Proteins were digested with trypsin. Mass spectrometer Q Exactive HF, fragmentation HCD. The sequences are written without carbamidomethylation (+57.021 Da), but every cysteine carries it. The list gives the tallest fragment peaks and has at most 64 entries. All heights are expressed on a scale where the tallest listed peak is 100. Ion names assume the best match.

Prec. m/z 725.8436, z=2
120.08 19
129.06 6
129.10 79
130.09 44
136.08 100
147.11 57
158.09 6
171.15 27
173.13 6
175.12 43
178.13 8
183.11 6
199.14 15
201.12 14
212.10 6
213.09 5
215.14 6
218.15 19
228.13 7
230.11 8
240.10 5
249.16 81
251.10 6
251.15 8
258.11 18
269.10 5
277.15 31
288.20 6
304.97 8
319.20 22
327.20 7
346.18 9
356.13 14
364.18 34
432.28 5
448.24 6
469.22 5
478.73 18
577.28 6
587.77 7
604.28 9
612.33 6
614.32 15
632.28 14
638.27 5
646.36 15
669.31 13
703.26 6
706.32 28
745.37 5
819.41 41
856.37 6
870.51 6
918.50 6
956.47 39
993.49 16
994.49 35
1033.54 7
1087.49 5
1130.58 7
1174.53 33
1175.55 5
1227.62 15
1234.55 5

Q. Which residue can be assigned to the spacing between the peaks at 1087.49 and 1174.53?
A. For a gap of 87.04, the match is serine (S), with residue mass 87.03.

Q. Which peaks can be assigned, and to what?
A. y1 = 147.11, y2 = 218.15, y3 = 319.20, y4 = 448.24, y5 = 577.28, y6 = 706.32, y7 = 819.41, y8 = 956.47, y8 2+ = 478.73, y9 = 1087.49, y10 = 1174.53, y10 2+ = 587.77, y11 2+ = 669.31, b2 = 277.15, b3 = 364.18, b5 = 632.28, b6 = 745.37, y1-H2O = 129.10, y1-NH3 = 130.09, y2-NH3 = 201.12, b3-H2O = 346.18, a2 = 249.16, a5 = 604.28, internal YS = 251.10, internal HL = 251.15, internal MH = 269.10, internal SMH = 356.13, internal SMHL = 469.22, imm. Y = 136.08

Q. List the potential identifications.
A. LYSMHLEEETAK - 0.99

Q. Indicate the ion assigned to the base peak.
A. For m/z 136.08, the assignment is imm. Y: the immonium ion of tyrosine.

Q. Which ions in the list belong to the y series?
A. y1, y2, y3, y4, y5, y6, y7, y8, y9, y10 and y11.

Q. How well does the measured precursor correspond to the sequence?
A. The calculated m/z comes out at 725.8478, for an error of -5.7 ppm.

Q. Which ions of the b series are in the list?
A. b2, b3, b5 and b6.